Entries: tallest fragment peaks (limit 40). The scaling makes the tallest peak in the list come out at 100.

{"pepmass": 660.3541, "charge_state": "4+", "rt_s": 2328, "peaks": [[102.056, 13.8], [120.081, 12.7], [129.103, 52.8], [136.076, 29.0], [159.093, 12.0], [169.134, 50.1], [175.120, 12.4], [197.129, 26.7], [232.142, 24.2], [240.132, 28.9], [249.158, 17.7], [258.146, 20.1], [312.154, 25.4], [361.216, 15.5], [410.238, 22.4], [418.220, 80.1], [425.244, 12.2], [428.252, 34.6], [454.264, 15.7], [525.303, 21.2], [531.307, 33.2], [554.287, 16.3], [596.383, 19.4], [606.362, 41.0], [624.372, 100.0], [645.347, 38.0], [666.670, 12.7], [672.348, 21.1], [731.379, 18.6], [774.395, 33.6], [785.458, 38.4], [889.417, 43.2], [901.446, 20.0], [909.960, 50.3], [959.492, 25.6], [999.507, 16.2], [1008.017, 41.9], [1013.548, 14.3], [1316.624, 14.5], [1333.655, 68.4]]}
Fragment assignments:
102.056  a1
120.081  Imm-F
159.093  Imm-W
169.134  int PV-CO
175.120  y1
197.129  int PV
232.142  y2
240.132  b2-H2O
258.146  b2
312.154  int PVD
361.216  b7++
410.238  b4-H2O
418.220  y3
425.244  int PVDL
428.252  b4
525.303  b5
531.307  y4
554.287  int PVDLE
606.362  b6-H2O
624.372  b6
645.347  y5
672.348  y17+++
731.379  y12++
774.395  y6
889.417  y7
901.446  y15-NH3++
909.960  y15++
959.492  y16++
999.507  y17-NH3++
1008.017  y17++
1316.624  y11-NH3
1333.655  y11
Best hit: EKGIPVPVDLEKPFSIDENLWGR
Assignment confidence: 0.99
PTMs: none
Formula: C121H188N30O36
Calculated monoisotopic mass: 2637.3803 Da
Error: +2.7 ppm
Intensity explained: 83%
Protein match: Argininosuccinate synthase (argG, P61527)
Protein's organism: Methanococcus maripaludis
Measured neutral mass: 2637.387 Da
Order taken from the database: E1-K2, G3-I4, D9-E11, P13-I16

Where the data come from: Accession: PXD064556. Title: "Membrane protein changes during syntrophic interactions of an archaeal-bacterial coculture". Species in the dataset: Nitratidesulfovibrio vulgaris str. Hildenborough and Methanococcus maripaludis S2. Conditions of this sample: treatment: monoculture; material: whole cells; medium: CCMA medium, anaerobic, 37 °C; time: stationary phase. Proteins were proteolysed with trypsin. Mass spectrometer: Orbitrap Exploris 480. Fragmentation method: HCD.